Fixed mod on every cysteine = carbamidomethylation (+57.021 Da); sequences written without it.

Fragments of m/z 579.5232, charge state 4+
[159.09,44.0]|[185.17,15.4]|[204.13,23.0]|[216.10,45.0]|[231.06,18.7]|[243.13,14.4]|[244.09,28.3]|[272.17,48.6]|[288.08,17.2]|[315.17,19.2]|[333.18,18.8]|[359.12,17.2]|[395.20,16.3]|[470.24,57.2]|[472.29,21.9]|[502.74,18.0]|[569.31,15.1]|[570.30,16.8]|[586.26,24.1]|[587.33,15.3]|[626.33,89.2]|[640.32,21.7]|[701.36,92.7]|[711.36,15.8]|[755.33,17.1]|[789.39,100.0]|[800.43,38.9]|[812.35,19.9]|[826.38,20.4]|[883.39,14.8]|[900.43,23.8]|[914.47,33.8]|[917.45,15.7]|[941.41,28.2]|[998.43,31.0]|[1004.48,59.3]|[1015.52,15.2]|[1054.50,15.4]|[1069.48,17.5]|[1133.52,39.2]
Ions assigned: 159.09: immonium W, 204.13: y2, 216.10: a3, 231.06: internal-DD, 243.13: internal-LE, 244.09: b3, 288.08: internal-GDD, 315.17: y3-H2O, 333.18: y3, 359.12: b4, 395.20: y7++, 470.24: y4, 502.74: y9++, 569.31: y5, 626.33: y6, 755.33: b14-NH3++, 789.39: y7, 883.39: b9, 900.43: y8-NH3, 917.45: y8, 1004.48: y9, 1069.48: b10, 1133.52: y10
Top hit: AGDDAARPEWLESQYGVHEGK
Conf.: 0.99
Competing matches: none in contention
Calculated monoisotopic mass: 2314.0614 Da
Share of listed intensity explained: 61%
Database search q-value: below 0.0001
Protein: DNA gyrase subunit A (gyrA, A0A6L9JT02)
Residues: 427-447
Taxon: Photorhabdus laumondii

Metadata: The sample is from Photorhabdus laumondii. Proteins were cut into peptides with trypsin. Instrument used: Q Exactive.